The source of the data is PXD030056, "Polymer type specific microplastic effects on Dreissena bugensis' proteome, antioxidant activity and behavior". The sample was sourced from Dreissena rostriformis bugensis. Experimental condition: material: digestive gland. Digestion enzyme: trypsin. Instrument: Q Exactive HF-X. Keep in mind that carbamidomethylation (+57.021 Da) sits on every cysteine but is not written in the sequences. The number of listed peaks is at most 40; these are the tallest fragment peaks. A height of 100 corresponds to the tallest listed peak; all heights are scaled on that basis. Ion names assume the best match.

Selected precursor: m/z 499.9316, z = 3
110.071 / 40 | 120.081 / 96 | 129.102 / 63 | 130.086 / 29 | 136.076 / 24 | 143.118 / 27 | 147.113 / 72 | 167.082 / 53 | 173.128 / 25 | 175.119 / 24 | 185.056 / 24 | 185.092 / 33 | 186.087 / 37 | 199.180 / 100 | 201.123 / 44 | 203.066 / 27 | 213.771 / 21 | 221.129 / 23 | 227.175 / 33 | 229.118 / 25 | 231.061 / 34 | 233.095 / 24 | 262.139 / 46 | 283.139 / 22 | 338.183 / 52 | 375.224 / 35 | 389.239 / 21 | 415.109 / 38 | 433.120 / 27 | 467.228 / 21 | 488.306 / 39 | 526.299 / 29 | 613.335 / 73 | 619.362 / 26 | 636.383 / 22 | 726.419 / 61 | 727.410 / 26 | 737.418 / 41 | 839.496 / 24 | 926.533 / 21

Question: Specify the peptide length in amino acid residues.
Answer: Its length is 13 residues.

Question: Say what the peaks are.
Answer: 147.113 is y1 +K, 389.239 is y3 +LE, 526.299 is y4 +H, 613.335 is y5 +S, 726.419 is y6 +I, 839.496 is y7 +I, 926.533 is y8 +S, 227.175 is b2 +IL, 129.102 is y1-H2O, 130.086 is y1-NH3, 199.180 is a2, 338.183 is int ISH, 433.120 is int DDDS, 467.228 is int SHLE, 110.071 is H immonium

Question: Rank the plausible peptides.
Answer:
- ILDDDSIISHLEK (99%)